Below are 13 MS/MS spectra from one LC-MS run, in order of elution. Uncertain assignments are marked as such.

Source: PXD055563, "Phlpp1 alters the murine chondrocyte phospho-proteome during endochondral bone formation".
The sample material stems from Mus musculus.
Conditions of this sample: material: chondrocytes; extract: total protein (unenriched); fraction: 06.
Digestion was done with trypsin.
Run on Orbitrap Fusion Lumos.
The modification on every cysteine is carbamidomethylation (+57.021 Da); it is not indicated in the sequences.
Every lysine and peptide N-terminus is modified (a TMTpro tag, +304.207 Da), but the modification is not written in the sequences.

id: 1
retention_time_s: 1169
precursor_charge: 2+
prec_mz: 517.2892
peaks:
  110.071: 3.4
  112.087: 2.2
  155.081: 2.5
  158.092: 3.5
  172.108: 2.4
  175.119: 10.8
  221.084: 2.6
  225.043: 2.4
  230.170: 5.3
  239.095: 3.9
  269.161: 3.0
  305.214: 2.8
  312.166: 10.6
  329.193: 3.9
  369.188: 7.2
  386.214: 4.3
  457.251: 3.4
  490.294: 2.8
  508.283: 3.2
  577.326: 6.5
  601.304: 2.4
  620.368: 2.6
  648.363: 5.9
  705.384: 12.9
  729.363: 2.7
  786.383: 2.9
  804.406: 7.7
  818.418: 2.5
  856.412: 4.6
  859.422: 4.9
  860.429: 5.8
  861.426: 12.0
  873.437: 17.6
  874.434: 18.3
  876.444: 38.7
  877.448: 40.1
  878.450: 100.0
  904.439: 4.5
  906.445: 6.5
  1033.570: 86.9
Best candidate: GAGSAGPGR
Chance of being right: 99%
Next best: -
Elemental formula: C36[13C]7H73N13[15N]2O14; Precursor error: +0.1 ppm; Bond coverage: 6 of 8; Observed mass: 1032.564 Da; Stretches of unproven order: G1-A2, P7-G8
Identified fragments:
175.119 y1
329.193 y3
386.214 y4
457.251 y5
601.304 y7
490.294 b3
577.326 b4
648.363 b5
705.384 b6
158.092 y1-NH3
312.166 y3-NH3
369.188 y4-NH3
620.368 a5
508.283 prec-H2O(2+)
1033.570 prec
112.087 immonium R-NH3
305.214 intact tag

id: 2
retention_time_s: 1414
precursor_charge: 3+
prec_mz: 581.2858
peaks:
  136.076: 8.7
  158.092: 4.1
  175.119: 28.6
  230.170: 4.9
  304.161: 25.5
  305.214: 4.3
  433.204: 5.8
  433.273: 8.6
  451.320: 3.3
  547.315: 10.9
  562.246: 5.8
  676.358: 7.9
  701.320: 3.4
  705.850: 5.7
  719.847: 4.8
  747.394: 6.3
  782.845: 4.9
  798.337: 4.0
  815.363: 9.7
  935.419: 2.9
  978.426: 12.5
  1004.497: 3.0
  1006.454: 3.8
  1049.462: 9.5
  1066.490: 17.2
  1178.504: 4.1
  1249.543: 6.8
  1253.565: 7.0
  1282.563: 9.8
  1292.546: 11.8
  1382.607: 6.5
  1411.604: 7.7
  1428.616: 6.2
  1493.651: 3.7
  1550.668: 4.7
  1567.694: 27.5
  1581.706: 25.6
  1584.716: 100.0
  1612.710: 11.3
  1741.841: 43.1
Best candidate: QNEAYNREEER
Chance of being right: 99%
Next best: -
Elemental formula: C65[13C]7H113N21[15N]2O27; Precursor error: +0.2 ppm; Bond coverage: 8 of 10; Observed mass: 1740.836 Da; Stretches of unproven order: Y5-R7
Identified fragments:
175.119 y1
304.161 y2
433.204 y3
562.246 y4
1066.490 y8
433.273 b1
547.315 b2
676.358 b3
747.394 b4
719.847 b9(2+)
158.092 y1-NH3
701.320 y5-NH3
815.363 y6-NH3
978.426 y7-NH3
1049.462 y8-NH3
1178.504 y9-NH3
1292.546 y10-NH3
1741.841 prec
136.076 immonium Y
305.214 intact tag

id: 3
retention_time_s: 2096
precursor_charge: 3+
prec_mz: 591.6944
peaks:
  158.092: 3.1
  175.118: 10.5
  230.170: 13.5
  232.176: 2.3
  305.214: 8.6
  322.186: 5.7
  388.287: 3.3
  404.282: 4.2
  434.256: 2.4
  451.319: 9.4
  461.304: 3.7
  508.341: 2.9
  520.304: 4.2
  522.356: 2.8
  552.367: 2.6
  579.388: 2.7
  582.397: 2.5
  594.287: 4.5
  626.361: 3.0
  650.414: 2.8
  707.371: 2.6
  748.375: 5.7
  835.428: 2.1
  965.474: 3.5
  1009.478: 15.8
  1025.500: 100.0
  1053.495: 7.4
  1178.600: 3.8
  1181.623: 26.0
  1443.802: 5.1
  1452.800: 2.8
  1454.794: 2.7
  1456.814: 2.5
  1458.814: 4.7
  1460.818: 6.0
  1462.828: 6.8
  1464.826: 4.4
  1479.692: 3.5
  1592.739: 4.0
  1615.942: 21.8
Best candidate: KQEEQAK
Chance of being right: 75%
Next best: VLMRVGYQAK, 10%; something else, 15%
More than one sequence is compatible with the scan.
Observed mass: 1772.061 Da
Identified fragments for the leading candidate:
451.319 y1
522.356 y2
650.414 y3
626.361 b5(2+)
305.214 intact tag

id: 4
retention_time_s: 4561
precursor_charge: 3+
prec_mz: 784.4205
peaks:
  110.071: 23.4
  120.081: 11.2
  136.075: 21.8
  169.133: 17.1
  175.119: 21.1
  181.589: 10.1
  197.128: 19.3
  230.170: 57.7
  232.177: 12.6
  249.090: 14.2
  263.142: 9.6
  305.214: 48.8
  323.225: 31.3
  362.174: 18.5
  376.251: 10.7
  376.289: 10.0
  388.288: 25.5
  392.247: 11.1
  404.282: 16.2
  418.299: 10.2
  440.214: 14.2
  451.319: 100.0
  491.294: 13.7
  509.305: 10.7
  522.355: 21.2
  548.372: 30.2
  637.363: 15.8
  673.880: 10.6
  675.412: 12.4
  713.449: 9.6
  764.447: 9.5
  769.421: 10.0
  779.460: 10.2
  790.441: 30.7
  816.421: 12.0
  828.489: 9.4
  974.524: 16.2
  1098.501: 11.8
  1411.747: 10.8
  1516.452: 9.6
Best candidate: WIADPSPQNSTAEQAK
Chance of being right: 90%
Next best: -
Elemental formula: C91[13C]14H165N23[15N]4O33; Precursor error: -0.7 ppm; Bond coverage: 7 of 15; Observed mass: 2350.240 Da; Stretches of unproven order: I2-A3, P5-S6, P7-A12, E13-Q14
Identified fragments:
451.319 y1
522.355 y2
779.460 y4
491.294 b1
675.412 b3
790.441 b4
974.524 b6
305.214 intact tag

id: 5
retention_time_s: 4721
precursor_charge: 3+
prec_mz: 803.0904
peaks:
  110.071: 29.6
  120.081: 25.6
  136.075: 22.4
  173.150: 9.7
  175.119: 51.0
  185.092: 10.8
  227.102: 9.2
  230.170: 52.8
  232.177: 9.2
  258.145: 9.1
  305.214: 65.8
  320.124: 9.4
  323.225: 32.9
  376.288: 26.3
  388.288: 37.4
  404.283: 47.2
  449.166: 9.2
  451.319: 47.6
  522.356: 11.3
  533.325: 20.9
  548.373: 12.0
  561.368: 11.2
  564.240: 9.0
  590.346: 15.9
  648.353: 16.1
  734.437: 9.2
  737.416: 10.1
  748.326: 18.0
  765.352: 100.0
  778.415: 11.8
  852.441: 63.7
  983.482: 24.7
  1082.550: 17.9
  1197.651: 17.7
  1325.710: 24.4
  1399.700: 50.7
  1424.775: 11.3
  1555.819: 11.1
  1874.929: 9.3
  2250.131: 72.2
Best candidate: VEGFDMVQKPSNYER
Chance of being right: 99%
Next best: -
Elemental formula: C94[13C]14H169N23[15N]4O32S; Precursor error: -0.2 ppm; Bond coverage: 10 of 14; Observed mass: 2406.249 Da; Stretches of unproven order: P10-E14
Identified fragments:
175.119 y1
765.352 y6
1197.651 y7
1325.710 y8
1424.775 y9
1555.819 y10
778.415 y10(2+)
1874.929 y13
404.283 b1
533.325 b2
590.346 b3
737.416 b4
852.441 b5
983.482 b6
1082.550 b7
564.240 y4-NH3
748.326 y6-NH3
376.288 a1
185.092 PS internal
320.124 GFD internal
449.166 EGFD internal
561.368 QK internal
120.081 immonium F
136.075 immonium Y
305.214 intact tag

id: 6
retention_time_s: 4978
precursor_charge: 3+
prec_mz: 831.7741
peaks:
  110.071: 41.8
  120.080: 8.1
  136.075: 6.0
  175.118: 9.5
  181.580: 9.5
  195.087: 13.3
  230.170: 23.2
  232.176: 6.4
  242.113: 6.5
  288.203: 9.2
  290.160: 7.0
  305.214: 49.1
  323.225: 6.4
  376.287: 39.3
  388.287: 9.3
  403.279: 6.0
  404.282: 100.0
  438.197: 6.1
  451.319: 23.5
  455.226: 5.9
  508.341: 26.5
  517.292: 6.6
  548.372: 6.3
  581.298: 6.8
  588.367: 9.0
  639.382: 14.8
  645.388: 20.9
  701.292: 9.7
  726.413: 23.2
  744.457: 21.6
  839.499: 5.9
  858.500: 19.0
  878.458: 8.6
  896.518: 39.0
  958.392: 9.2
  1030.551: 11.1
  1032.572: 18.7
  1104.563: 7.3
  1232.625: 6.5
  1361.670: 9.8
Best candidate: VPSGVNMDGAEVHGLSMGK
Chance of being right: 99%
Next best: -
Elemental formula: C94[13C]14H179N25[15N]4O33S2; Precursor error: -0.3 ppm; Bond coverage: 15 of 18; Observed mass: 2492.300 Da; Stretches of unproven order: P2-S3, M7-D8, G9-A10
Identified fragments:
451.319 y1
508.341 y2
639.382 y3
726.413 y4
839.499 y5
896.518 y6
517.292 y7(2+)
404.282 b1
588.367 b3
645.388 b4
744.457 b5
858.500 b6
1104.563 b8
1232.625 b10
1361.670 b11
376.287 a1
195.087 HG internal
242.113 PSG internal
455.226 PSGVN internal
110.071 immonium H
305.214 intact tag

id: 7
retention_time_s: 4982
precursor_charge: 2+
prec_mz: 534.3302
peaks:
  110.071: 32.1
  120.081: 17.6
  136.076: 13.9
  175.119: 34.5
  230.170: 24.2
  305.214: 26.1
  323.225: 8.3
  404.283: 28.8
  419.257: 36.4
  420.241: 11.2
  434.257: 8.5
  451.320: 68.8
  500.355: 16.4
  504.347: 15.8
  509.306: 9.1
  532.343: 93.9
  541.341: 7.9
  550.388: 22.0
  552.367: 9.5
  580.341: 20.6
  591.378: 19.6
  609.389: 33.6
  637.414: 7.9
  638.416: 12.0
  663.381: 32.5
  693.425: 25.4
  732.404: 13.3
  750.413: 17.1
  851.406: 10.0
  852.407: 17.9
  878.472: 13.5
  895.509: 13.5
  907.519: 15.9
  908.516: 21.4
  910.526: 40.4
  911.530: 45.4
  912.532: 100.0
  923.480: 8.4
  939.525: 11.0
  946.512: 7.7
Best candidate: FGALISR
Chance of being right: 90%
Next best: -
Elemental formula: C43[13C]7H83N11[15N]2O12; Precursor error: -0.1 ppm; Bond coverage: 4 of 6; Observed mass: 1066.646 Da; Stretches of unproven order: F1-G2, I5-S6
Identified fragments:
175.119 y1
509.306 b2
580.341 b3
693.425 b4
541.341 y5-H2O
120.081 immonium F
305.214 intact tag
Probably mixed in: NLMSQLGTK (3+), giving y1 451.320, b2 532.343, y2 552.367, y3 609.389, b3 663.381, b4 750.413, b5 878.472

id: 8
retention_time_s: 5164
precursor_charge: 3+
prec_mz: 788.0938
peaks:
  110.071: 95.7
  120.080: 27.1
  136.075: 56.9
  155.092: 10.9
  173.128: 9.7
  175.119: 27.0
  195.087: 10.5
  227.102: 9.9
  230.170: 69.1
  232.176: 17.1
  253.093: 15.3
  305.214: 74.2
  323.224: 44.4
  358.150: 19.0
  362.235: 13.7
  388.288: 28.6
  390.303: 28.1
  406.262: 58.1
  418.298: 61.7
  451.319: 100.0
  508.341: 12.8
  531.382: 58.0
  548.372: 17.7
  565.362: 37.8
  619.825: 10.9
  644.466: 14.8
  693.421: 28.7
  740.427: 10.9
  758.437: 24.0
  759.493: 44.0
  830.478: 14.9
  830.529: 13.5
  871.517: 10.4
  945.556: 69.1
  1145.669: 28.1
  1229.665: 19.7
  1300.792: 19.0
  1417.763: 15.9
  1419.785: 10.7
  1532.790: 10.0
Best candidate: LLLDADVCNVDHQNK
Chance of being right: 99%
Next best: -
Elemental formula: C89[13C]14H170N24[15N]4O32S; Precursor error: -0.5 ppm; Bond coverage: 11 of 14; Observed mass: 2361.260 Da; Stretches of unproven order: V7-V10
Identified fragments:
451.319 y1
565.362 y2
693.421 y3
830.478 y4
418.298 b1
531.382 b2
644.466 b3
759.493 b4
830.529 b5
945.556 b6
1417.763 b10
1532.790 b11
390.303 a1
253.093 DH internal
110.071 immonium H
305.214 intact tag

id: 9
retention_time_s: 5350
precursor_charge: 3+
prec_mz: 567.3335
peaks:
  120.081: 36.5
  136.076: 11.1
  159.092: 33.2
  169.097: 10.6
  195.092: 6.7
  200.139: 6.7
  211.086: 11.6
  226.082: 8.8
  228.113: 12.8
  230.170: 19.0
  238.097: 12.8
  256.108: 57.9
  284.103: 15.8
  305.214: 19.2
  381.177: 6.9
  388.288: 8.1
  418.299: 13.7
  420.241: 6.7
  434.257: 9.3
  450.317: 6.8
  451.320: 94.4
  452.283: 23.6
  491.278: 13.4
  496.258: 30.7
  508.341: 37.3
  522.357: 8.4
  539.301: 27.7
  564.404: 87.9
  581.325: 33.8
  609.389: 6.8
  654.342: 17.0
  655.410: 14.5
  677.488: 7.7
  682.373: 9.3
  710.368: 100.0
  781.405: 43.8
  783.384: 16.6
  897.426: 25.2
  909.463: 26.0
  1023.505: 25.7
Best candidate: FEEAQNILK
Chance of being right: 99%
Next best: -
Elemental formula: C65[13C]14H128N14[15N]4O22; Precursor error: -0.9 ppm; Bond coverage: 8 of 8; Observed mass: 1698.979 Da; Stretches of unproven order: none
Identified fragments:
451.320 y1
564.404 y2
677.488 y3
452.283 b1
581.325 b2
710.368 b3
781.405 b4
909.463 b5
1023.505 b6
682.373 a3
120.081 immonium F
305.214 intact tag

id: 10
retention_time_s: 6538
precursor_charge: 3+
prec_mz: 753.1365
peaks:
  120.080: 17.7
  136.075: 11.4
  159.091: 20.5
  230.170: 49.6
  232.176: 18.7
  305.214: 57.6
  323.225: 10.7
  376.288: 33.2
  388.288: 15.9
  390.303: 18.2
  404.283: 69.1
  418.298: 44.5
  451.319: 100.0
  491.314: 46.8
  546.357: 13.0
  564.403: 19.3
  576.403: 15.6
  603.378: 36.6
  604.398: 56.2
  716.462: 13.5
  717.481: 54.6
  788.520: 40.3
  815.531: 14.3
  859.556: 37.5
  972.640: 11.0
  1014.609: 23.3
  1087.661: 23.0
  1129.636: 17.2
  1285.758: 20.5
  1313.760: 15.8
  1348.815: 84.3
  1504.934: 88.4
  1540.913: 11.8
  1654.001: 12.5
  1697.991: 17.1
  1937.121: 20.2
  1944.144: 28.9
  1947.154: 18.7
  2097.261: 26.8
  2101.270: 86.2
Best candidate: VSILAAIDEASKK
Chance of being right: 99%
Next best: -
Elemental formula: C83[13C]21H180N18[15N]6O29; Precursor error: +0.1 ppm; Bond coverage: 9 of 12; Observed mass: 2256.388 Da; Stretches of unproven order: E9-K12
Identified fragments:
451.319 y1
1285.758 y6
1540.913 y9
1654.001 y10
404.283 b1
491.314 b2
604.398 b3
717.481 b4
788.520 b5
859.556 b6
972.640 b7
1087.661 b8
376.288 a1
576.403 a3
305.214 intact tag

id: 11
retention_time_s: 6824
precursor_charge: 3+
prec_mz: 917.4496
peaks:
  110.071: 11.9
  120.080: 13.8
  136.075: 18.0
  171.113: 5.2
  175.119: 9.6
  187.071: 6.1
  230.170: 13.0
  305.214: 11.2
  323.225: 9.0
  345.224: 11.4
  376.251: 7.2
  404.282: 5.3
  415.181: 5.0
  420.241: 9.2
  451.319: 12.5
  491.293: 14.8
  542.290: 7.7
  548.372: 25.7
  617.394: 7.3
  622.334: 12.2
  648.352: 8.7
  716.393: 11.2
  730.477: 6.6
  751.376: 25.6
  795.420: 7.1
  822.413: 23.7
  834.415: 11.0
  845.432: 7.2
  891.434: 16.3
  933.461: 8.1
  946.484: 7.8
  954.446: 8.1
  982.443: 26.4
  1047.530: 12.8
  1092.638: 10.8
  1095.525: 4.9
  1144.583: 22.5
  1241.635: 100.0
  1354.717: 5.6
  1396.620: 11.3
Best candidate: WMEACLGEDLPPTTELEEGLR
Chance of being right: 99%
Next best: -
Elemental formula: C113[13C]7H189N27[15N]2O40S2; Precursor error: +0.2 ppm; Bond coverage: 15 of 20; Observed mass: 2749.327 Da; Stretches of unproven order: G7-D9, L16-E18, G19-L20
Identified fragments:
175.119 y1
345.224 y3
716.393 y6
845.432 y7
946.484 y8
1047.530 y9
1144.583 y10
1241.635 y11
1354.717 y12
491.293 b1
622.334 b2
751.376 b3
822.413 b4
982.443 b5
1095.525 b6
1396.620 b9
954.446 a5
171.113 LG internal
187.071 GE internal
415.181 LGED internal
305.214 intact tag

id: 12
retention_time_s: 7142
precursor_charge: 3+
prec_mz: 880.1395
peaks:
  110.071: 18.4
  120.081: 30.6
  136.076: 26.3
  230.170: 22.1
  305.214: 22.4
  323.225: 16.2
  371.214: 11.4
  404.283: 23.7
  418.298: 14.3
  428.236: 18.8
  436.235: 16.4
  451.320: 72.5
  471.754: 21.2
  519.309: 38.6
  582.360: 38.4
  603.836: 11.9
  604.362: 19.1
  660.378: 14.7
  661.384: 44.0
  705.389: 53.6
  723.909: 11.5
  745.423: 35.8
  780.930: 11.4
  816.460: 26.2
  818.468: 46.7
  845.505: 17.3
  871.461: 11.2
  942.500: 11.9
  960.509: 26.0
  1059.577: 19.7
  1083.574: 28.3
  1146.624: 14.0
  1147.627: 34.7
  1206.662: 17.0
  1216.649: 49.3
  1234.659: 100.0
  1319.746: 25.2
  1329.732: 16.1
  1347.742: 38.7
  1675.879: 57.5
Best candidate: RLEDLSESIVNDFAYMK
Chance of being right: 99%
Next best: -
Elemental formula: C105[13C]14H190N24[15N]4O36S; Precursor error: -0.1 ppm; Bond coverage: 11 of 16; Observed mass: 2637.397 Da; Stretches of unproven order: R1-D4, L5-E7
Identified fragments:
451.320 y1
582.360 y2
745.423 y3
816.460 y4
818.468 b4
1147.627 b7
1234.659 b8
1347.742 b9
723.909 b10(2+)
780.930 b11(2+)
1675.879 b12
1216.649 b8-H2O
1329.732 b9-H2O
1206.662 a8
1319.746 a9
120.081 immonium F
136.076 immonium Y
305.214 intact tag

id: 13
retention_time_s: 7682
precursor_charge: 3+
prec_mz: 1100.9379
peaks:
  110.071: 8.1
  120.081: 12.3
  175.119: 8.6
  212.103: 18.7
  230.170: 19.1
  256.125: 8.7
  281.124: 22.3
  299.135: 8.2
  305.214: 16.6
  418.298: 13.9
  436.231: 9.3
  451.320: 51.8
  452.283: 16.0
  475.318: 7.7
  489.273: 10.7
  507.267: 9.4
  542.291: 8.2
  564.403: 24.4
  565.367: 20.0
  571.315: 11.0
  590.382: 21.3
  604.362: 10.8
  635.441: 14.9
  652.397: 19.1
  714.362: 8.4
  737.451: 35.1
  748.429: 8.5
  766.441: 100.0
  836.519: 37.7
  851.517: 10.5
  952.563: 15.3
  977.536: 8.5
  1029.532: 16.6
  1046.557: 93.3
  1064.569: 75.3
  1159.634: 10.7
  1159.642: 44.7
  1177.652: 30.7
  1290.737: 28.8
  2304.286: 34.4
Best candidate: FISNPNSIILAVTAANTDMATSEALK
Chance of being right: 99%
Next best: -
Elemental formula: C133[13C]14H244N32[15N]4O46S; Precursor error: -0.4 ppm; Bond coverage: 13 of 25; Observed mass: 3299.792 Da; Stretches of unproven order: P5-N6, L10-A20, S22-E23
Identified fragments:
451.320 y1
564.403 y2
635.441 y3
851.517 y5
952.563 y6
452.283 b1
565.367 b2
652.397 b3
766.441 b4
977.536 b6
1064.569 b7
1177.652 b8
1290.737 b9
748.429 b4-H2O
1046.557 b7-H2O
1159.642 b8-H2O
212.103 NP internal
281.124 SNP-H2O internal
299.135 SNP internal
120.081 immonium F
305.214 intact tag